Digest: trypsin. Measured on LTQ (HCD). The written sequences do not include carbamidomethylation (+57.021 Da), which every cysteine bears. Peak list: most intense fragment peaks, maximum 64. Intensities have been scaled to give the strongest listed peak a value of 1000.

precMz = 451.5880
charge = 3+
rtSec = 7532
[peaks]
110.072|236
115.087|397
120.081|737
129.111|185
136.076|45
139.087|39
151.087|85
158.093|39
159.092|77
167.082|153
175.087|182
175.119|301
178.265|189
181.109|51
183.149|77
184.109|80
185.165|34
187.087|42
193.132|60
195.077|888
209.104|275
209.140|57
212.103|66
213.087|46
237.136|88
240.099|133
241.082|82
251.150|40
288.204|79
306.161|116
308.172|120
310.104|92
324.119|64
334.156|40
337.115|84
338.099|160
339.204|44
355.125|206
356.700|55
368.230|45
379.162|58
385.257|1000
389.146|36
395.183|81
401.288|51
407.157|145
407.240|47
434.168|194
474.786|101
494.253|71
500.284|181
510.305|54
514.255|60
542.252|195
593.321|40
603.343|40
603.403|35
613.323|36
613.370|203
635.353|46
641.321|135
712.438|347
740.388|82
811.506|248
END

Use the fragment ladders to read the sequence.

The uncharged mass of the precursor at m/z 451.5880 (3+) is 1351.742 Da.

Series: y; read from: C-terminus; start: water plus a proton (19.018):
y1 175.119: +156.101 = R
y2 288.204: +113.085 = L/I
y3 385.257: +97.053 = P
y4 500.284: +115.027 = D
y5 613.370: +113.086 = L/I
y6 712.438: +99.068 = V
y7 811.506: +99.068 = V
From the last y ion to the whole peptide (MH+): 541.24 = a gap of unknown composition

For the b series, read from the N-terminus and start from a proton (1.007):
b2 334.156: +333.149 = maybe F + W; order not shown
b4 542.252: +208.096 = maybe A + H; order not shown
b5 641.321: +99.069 = V
b6 740.388: +99.067 = V

From these steps alone: (333.149 Da)(208.096 Da)VVLDPLR. Read L as L or I.

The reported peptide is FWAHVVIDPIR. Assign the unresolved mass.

The gap of 333.149 is FW, calculated 333.148.
The gap of 208.096 is AH, calculated 208.096.
Its calculated mass is 1351.740 Da, and the precursor gives 1351.742.

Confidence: near certain
Fragment annotation: 175.119 y1 | 288.204 y2 | 385.257 y3 | 193.132 y3++ | 500.284 y4 | 613.370 y5 | 712.438 y6 | 811.506 y7 | 474.786 y8++ | 510.305 y9++ | 603.343 y10++ | 334.156 b2 | 542.252 b4 | 641.321 b5 | 740.388 b6 | 158.093 y1-NH3 | 368.230 y3-NH3 | 306.161 a2 | 514.255 a4 | 613.323 a5 | 181.109 int AH-CO | 209.104 int AH | 209.140 int HV-CO | 213.087 int DP | 237.136 int HV | 308.172 int AHV | 395.183 int WAH | 407.240 int AHVV | 494.253 int WAHV | 110.072 Imm-H | 120.081 Imm-F | 159.092 Imm-W